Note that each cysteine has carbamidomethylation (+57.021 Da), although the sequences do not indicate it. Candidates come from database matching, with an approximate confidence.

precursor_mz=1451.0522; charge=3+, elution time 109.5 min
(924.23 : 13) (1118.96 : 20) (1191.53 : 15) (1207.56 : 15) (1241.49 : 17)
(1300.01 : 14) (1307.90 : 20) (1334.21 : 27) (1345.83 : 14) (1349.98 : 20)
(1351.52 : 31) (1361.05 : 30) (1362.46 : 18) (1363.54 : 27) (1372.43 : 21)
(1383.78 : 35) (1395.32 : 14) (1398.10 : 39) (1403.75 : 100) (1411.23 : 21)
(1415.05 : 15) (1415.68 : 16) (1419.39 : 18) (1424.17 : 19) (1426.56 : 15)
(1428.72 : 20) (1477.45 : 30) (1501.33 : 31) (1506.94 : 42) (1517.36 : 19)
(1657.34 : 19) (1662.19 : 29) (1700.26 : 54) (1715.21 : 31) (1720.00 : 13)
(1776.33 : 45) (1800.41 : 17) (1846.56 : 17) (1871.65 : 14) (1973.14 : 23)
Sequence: AAPFNNWLDGAIEDLQDVWLVHSVEETQSLLTAHEQFK
P(correct): 0.60
Lower-ranked matches: other (0.40)
Annotated peaks:
1403.75  y36^3
1776.33  y31^2
1662.19  y29^2
1419.39  y24^2
1241.49  y21^2
1191.53  y20^2
924.23  y16^2

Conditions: Digestion was done with trypsin. Fragmented using CID. Fragment m/z values are accurate only to about 0.5.